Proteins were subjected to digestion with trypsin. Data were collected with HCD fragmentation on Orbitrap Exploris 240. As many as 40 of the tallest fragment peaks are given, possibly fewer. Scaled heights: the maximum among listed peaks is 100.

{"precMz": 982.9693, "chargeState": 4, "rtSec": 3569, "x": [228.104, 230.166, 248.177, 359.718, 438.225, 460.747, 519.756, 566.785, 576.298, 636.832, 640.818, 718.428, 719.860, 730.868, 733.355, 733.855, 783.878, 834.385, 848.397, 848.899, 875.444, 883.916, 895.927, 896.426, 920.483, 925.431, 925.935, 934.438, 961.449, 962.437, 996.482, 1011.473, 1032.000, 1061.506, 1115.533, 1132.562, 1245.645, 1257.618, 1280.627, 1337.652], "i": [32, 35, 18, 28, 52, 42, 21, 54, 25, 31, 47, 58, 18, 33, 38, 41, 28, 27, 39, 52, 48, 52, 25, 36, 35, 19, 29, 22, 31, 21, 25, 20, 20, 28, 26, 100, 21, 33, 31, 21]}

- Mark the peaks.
  y4 = 718.43 | y4^2 = 359.72 | y6 +SN(deam) = 920.48 | y6^2 = 460.75 | y8 +PD = 1132.56 | y8^2 = 566.79 | y9 +I = 1245.65 | y11^2 +SQ = 730.87 | y14^2 +NSE = 895.93 | b5 = 875.44 | b5^2 = 438.23 | b6^2 +Y = 519.76 | b7^2 +I = 576.30 | b8 +E = 1280.63 | b8^2 = 640.82 | b9 +G = 1337.65 | b10^2 +Q = 733.36 | b11^2 +T = 783.88 | b12^2 +E = 848.40 | b13^2 +A = 883.92 | b14^2 +T = 934.44 | y8-17 = 1115.53 | b14-18^2 = 925.43 | b14-17^2 = 925.94 | b15-17^2 = 961.45 | b16-18^2 = 1011.47 | b17-17^2 = 1061.51 | cleaved tag = 230.17 | b10^2 isotope = 733.86 | b12^2 isotope = 848.90 | y14^2 isotope = 896.43

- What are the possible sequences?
  1. (tmt)-TRSWDYIEGQTEATATVNSESQIPDSN(deam)GERK(tmt) (prob. 99%)

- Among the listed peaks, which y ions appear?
  y4, y6, y8, y9, y11 and y14.